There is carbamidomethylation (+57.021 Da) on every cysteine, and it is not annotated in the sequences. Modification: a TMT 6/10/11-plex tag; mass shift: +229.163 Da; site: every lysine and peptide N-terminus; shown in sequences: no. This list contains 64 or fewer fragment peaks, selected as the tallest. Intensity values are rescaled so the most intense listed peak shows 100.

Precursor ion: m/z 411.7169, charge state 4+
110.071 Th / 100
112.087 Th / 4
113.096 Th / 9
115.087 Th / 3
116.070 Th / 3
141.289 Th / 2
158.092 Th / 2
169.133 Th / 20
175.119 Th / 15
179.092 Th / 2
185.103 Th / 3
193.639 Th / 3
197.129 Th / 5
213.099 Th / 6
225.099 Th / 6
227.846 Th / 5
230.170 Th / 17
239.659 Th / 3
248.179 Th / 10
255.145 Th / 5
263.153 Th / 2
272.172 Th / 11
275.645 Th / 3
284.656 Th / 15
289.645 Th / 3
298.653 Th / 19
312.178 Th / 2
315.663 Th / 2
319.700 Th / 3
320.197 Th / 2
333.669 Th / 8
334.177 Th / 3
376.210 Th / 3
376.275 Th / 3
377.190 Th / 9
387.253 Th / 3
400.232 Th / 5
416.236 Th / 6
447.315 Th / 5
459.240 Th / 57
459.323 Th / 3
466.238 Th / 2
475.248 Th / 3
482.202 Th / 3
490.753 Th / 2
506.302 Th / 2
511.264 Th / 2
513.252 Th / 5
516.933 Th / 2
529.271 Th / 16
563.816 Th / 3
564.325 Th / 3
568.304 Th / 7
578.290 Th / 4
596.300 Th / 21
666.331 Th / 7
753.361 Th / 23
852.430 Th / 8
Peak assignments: 110.07 -> immonium H; 459.24 -> b3; 753.36 -> y6; 596.30 -> b4; 169.13 -> int VP-28; 298.65 -> b4^2; 230.17 -> tag ion; 529.27 -> y4; 175.12 -> y1; 272.17 -> y2; 377.19 -> y6^2; 333.67 -> y5^2; 852.43 -> y7; 666.33 -> y5; 568.30 -> a4; 225.10 -> int SH; 400.23 -> y3; 255.15 -> y2-17; 197.13 -> int VP; 578.29 -> b4-18; 112.09 -> immonium R-17; 475.25 -> y8^2; 482.20 -> int SHEQ; 289.65 -> b4-18^2; 158.09 -> y1-17; 511.26 -> y4-18; 466.24 -> y8-18^2
Sequences that fit:
  GGDHVPVSHEQPR (99%)
Formula: C67[13C]4H111N22[15N]O22
Calculated mass: 1642.8379 Da
Precursor error: +0.4 ppm
Matched intensity: 76%
Organism: Homo sapiens
Precursor neutral mass: 1642.838 Da
Stretches of unproven order: G1-D3

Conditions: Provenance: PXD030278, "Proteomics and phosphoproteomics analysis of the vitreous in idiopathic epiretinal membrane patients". Organism(s): Homo sapiens. Sample details: material: vitreous humor. Digested with trypsin. Fragmentation: HCD; instrument: Orbitrap Exploris 480.